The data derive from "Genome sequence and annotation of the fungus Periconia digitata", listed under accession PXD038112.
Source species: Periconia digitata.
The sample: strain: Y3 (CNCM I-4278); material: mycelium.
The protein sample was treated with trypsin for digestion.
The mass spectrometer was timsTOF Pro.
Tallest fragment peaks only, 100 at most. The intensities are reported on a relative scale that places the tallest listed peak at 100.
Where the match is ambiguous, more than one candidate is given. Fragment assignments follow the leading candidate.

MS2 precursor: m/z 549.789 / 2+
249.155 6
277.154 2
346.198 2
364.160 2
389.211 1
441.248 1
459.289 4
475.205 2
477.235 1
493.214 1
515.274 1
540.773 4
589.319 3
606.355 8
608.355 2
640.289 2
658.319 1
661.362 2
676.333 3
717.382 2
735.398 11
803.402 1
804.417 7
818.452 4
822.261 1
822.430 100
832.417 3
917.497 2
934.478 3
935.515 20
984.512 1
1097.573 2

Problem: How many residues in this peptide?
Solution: A total of 9 residues.

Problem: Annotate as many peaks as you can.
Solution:
mz,ion
459.289,y_4+
606.355,y_5+
735.398,y_6+
822.430,y_7+
935.515,y_8+
277.154,b_2+
640.289,b_5+
717.382,y_6-H2O+
804.417,y_7-H2O+
917.497,y_8-H2O+
249.155,a_2+

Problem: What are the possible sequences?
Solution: YLSEFLAQK
Confidence: 0.99